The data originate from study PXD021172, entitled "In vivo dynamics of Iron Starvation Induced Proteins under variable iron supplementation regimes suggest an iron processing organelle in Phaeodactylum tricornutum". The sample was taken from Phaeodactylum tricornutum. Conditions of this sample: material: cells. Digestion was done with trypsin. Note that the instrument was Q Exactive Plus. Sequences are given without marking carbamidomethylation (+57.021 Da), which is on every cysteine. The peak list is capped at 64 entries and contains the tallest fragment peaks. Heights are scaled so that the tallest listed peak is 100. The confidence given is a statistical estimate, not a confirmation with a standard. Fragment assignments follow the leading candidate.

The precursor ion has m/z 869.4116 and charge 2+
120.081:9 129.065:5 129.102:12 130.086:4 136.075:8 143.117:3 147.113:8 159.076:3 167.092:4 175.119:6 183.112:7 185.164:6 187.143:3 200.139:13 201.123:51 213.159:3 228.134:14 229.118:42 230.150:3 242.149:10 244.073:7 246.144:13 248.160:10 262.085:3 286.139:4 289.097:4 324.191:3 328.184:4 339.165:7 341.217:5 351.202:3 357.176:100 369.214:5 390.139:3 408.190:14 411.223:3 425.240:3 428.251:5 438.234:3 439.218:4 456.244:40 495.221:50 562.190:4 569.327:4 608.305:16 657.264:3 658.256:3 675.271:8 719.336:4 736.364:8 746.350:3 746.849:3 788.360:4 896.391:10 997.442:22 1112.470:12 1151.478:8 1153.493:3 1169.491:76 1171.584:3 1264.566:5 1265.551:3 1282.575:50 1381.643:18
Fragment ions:
mz,ion
147.113,y1
248.160,y2
408.190,y3
495.221,y4
608.305,y5
736.364,y6
896.391,y7
997.442,y8
1112.470,y9
1169.491,y10
1282.575,y11
1381.643,y12
229.118,b2
357.176,b3
456.244,b4
569.327,b5
129.102,y1-H2O
130.086,y1-NH3
230.150,y2-H2O
719.336,y6-NH3
1151.478,y10-H2O
1264.566,y11-H2O
1265.551,y11-NH3
746.350,y13-H2O²⁺
339.165,b3-H2O
438.234,b4-H2O
439.218,b4-NH3
201.123,a2
428.251,a4
185.164,int. VL-CO
200.139,int. QV-CO
213.159,int. VL
228.134,int. QV
242.149,int. LQ
244.073,int. TC-H2O
262.085,int. TC
286.139,int. LGD
289.097,int. CQ
341.217,int. LQV
746.849,y13-H2O²⁺ M+1
Best candidate: DLQVLGDTCQISCTK [99%]
Monoisotopic mass: 1736.8073 Da
Error: +0.8 ppm
Intensity explained: 86%
Bonds covered: 13 of 14
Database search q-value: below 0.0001